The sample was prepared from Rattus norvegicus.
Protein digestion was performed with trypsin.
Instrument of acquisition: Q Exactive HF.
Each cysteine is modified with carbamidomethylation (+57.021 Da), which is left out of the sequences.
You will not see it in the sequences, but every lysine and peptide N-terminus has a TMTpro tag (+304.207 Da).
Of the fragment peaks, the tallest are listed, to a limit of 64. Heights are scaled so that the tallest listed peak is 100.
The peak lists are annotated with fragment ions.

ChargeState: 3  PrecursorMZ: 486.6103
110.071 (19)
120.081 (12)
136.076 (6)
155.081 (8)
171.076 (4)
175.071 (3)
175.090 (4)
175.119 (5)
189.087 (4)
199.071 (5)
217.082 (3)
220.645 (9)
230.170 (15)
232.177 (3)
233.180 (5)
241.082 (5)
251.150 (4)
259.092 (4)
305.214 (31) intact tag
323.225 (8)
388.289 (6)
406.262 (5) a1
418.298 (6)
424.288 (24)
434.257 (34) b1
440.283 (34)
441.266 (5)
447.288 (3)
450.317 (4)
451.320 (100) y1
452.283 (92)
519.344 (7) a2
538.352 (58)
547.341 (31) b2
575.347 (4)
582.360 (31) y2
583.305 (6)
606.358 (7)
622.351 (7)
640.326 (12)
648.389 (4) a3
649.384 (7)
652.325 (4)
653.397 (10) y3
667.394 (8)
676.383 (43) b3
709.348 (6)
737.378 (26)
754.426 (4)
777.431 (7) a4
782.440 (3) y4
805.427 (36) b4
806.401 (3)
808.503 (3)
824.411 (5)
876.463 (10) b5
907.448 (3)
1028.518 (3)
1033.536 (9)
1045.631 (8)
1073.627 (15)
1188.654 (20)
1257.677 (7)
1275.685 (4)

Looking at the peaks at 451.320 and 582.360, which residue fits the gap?
Observed 131.040, residue mass 131.040, matched to methionine (M).

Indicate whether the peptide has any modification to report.
Modifications to report: none.

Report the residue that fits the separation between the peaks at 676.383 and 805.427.
The peaks are 129.044 apart, matching glutamate (E) with residue mass 129.043.

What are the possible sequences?
EIEEAMK (confidence 99%)

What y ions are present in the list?
y1, y2, y3 and y4.

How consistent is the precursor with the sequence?
Error -0.1 ppm vs. calculated m/z 486.6104.

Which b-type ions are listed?
b1, b2, b3, b4 and b5.